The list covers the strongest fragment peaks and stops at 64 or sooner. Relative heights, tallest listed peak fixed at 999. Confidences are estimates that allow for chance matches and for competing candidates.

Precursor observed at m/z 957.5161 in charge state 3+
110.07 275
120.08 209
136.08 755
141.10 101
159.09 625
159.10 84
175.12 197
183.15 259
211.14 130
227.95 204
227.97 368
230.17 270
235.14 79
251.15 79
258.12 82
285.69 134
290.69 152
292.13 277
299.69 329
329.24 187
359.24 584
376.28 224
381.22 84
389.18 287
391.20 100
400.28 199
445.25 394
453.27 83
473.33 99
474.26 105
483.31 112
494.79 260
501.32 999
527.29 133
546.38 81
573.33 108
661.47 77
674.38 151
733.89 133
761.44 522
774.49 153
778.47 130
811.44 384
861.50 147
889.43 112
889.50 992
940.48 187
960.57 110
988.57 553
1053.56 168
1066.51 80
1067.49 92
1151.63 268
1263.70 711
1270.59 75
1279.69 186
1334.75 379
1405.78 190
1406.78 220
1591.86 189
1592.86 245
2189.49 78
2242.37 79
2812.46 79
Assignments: y(1)+ 175.12, y(3)+ 359.24, y(4)+ 474.26, y(5)+ 573.33, y(6)+ 674.38, y(7)+ 811.44, y(8)+ 940.48, y(9)+ 1053.56, y(9)++ 527.29, y(11)+ 1263.70, y(12)+ 1334.75, y(13)+ 1405.78, y(14)+ 1591.86, b(1)+ 329.24, b(2)+ 400.28, b(3)+ 501.32, b(5)+ 761.44, b(6)+ 889.50, b(7)+ 988.57, b(8)+ 1151.63, b(9)+ 1279.69, b(3)-H2O+ 483.31, a(3)+ 473.33, a(6)+ 861.50, a(7)+ 960.57, internal PI-CO 183.15, internal PI 211.14, internal WA 258.12, internal YQ 292.13, internal PYQ 389.18, internal YQV 391.20, internal PILE 453.27, Imm-H 110.07, Imm-Y 136.08, Imm-W 159.09, tag ion 230.17, y(13)+ iso1 1406.78, y(14)+ iso1 1592.86
Best hit: [TMT6plex]-VATPYQVYQWAAPILEHTVDAIR
Certainty: confident
Modified residues: a TMT 6/10/11-plex tag on the N-terminus
Calculated mass: 2869.5330 Da
Precursor error: -2.3 ppm
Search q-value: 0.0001
Taxon: Drosophila melanogaster
Neutral mass: 2869.526 Da

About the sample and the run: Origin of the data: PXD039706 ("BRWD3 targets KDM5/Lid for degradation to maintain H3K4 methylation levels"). Sample source (organism): Drosophila melanogaster. The sample: material: embryos; time: 18-24 h after egg laying; extract: anti-HA immunoprecipitation; mixed conditions: BRWD3-HA IP and Oregon-R control IP, 3 replicates each. Proteins were cut into peptides with trypsin. Instrument and fragmentation method: Orbitrap Fusion, HCD.